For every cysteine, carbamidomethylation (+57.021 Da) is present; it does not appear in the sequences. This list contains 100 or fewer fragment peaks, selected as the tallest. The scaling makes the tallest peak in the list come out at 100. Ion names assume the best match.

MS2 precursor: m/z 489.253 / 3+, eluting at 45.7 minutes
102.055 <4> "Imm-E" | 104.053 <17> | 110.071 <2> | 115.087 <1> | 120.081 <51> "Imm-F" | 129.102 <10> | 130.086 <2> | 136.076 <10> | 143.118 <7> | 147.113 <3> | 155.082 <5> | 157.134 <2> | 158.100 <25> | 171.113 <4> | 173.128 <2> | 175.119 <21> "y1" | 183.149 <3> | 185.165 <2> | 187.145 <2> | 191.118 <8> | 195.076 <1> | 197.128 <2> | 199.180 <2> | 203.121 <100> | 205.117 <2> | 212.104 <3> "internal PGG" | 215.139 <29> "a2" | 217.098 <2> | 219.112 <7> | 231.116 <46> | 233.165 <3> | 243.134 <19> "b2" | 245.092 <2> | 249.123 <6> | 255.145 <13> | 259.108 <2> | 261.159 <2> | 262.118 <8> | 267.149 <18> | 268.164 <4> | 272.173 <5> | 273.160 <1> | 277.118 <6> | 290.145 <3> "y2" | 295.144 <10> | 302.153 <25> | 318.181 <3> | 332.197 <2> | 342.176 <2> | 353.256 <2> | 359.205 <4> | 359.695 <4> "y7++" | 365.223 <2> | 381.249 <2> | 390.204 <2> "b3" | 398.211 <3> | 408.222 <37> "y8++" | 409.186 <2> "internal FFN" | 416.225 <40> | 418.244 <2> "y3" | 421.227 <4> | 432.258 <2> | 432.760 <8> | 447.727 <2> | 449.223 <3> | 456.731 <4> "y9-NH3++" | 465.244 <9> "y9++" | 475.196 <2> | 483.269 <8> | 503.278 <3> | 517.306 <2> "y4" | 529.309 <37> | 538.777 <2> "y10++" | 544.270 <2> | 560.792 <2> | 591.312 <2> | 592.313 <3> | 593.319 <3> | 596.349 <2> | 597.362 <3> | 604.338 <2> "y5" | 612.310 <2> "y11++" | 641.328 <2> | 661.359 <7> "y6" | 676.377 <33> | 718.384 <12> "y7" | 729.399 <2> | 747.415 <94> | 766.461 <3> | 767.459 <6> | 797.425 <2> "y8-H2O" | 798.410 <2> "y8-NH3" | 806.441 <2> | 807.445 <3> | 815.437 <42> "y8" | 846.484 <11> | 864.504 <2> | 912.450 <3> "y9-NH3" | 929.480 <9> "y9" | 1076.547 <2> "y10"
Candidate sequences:
1) IEFFNPGGSVKDR (confidence 0.99)
Elemental formula: C66H100N18O20 | Matched intensity: 29% | Backbone bonds with an ion: 11 of 12 | Taxon: Moorella thermoacetica | Neutral mass: 1464.737 Da | Stretches of unproven order: I1-E2

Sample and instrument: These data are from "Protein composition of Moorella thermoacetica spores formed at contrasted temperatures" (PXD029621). This sample is of Moorella thermoacetica ATCC 39073 origin. Experimental condition: strain: ATCC 39073; material: spores; treatment: sporulation at 55 °C; medium: meat liver agar; extract: total spore protein extract. The digest was prepared with trypsin. Instrument: Exactive Plus; fragmentation: HCD.